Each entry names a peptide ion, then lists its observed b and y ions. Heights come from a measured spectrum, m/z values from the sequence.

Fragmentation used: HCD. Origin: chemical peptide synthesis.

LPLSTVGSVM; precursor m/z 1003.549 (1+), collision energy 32
<peaks>
150.058:20 "y1"
211.144:999 "b2"
249.127:100 "y2"
324.228:490 "b3"
393.180:80 "y4"
411.260:440 "b4"
492.249:120 "y5"
512.308:430 "b5"
611.376:460 "b6"
668.398:190 "b7"
680.328:50 "y7"
755.430:230 "b8"
854.498:160 "b9"
890.465:200 "y9"
</peaks>

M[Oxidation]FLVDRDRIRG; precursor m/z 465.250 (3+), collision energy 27
<peaks>
251.166:51 "y4(2+)"
386.730:77 "y6(2+)"
444.244:999 "y7(2+)"
550.320:26 "y9(2+)"
</peaks>

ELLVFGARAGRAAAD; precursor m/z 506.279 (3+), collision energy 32
<peaks>
134.045:50 "y1"
243.134:80 "b2"
356.218:20 "b3"
429.731:10 "y9(2+)"
458.241:230 "y10(2+)"
531.776:999 "y11(2+)"
581.310:679 "y12(2+)"
631.316:20 "y7"
637.852:599 "y13(2+)"
694.394:30 "y14(2+)"
</peaks>

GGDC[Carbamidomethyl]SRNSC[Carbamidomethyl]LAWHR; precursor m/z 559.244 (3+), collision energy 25
<peaks>
115.050:40 "b2"
175.119:160 "y1"
230.077:60 "b3"
249.632:50 "y3(2+)"
285.151:190 "y4(2+)"
312.178:210 "y2"
341.693:130 "y5(2+)"
417.662:130 "b8(2+)"
421.708:100 "y6(2+)"
465.224:40 "y7(2+)"
497.677:170 "b9(2+)"
498.257:599 "y3"
554.219:220 "b10(2+)"
569.294:999 "y4"
589.737:140 "b11(2+)"
600.296:70 "y9(2+)"
643.812:410 "y10(2+)"
682.378:529 "y5"
723.828:569 "y11(2+)"
747.284:50 "b7"
751.307:110 "b13(2+)"
781.341:460 "y12(2+)"
834.316:140 "b8"
842.409:110 "y6"
994.347:210 "b9"
1107.431:130 "b10"
1178.468:110 "b11"
</peaks>

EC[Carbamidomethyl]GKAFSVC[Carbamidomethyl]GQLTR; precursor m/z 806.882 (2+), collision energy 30
<peaks>
175.119:278 "y1"
276.167:111 "y2"
290.081:222 "b2"
347.102:111 "b3"
389.251:55 "y3"
475.197:55 "b4"
546.234:333 "b5"
574.331:222 "y5"
633.835:111 "y11(2+)"
662.346:111 "y12(2+)"
693.302:166 "b6"
734.361:500 "y6"
833.430:278 "y7"
920.462:888 "y8"
1067.530:888 "y9"
1138.567:999 "y10"
1323.684:166 "y12"
</peaks>

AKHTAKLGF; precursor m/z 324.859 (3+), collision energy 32
<peaks>
166.086:999 "y1"
169.103:81 "b3(2+)"
200.139:323 "b2"
223.108:343 "y2"
319.193:232 "b6(2+)"
336.192:61 "y3"
337.198:111 "b3"
387.219:172 "y7(2+)"
438.246:161 "b4"
464.287:262 "y4"
509.283:50 "b5"
535.324:202 "y5"
636.372:121 "y6"
637.378:71 "b6"
773.430:61 "y7"
</peaks>

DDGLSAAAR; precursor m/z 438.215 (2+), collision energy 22
<peaks>
175.119:20 "y1"
231.061:180 "b2"
246.156:30 "y2"
288.083:420 "b3"
317.193:80 "y3"
388.230:180 "y4"
401.167:100 "b4"
475.262:999 "y5"
488.199:30 "b5"
588.346:70 "y6"
645.368:270 "y7"
</peaks>

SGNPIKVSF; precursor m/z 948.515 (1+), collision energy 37
<peaks>
145.061:80 "b2"
253.118:60 "y2"
259.104:999 "b3"
356.156:739 "b4"
469.241:170 "b5"
480.282:170 "y4"
597.336:50 "b6"
696.404:190 "b7"
</peaks>

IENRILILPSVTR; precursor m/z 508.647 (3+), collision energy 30
<peaks>
175.119:50 "y1"
243.134:20 "b2"
276.167:10 "y2"
280.164:360 "y5(2+)"
313.685:40 "b5(2+)"
336.706:40 "y6(2+)"
370.227:70 "b6(2+)"
375.235:40 "y3"
426.769:20 "b7(2+)"
462.267:150 "y4"
513.278:50 "b4"
559.320:999 "y5"
626.362:110 "b5"
641.404:70 "y11(2+)"
672.404:110 "y6"
705.925:60 "y12(2+)"
739.446:300 "b6"
785.488:50 "y7"
852.530:470 "b7"
965.614:140 "b8"
</peaks>

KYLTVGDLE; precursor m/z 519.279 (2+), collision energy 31
<peaks>
148.060:789 "y1"
261.145:250 "y2"
405.250:140 "b3"
506.297:110 "b4"
605.366:160 "b5"
777.414:999 "b7"
890.498:190 "b8"
</peaks>

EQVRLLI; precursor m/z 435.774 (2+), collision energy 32
<peaks>
132.102:603 "y1"
245.186:132 "y2"
257.143:38 "b4(2+)"
258.108:113 "b2"
370.227:75 "b6(2+)"
513.278:207 "b4"
514.371:452 "y4"
613.440:999 "y5"
626.362:283 "b5"
739.446:189 "b6"
741.498:113 "y6"
</peaks>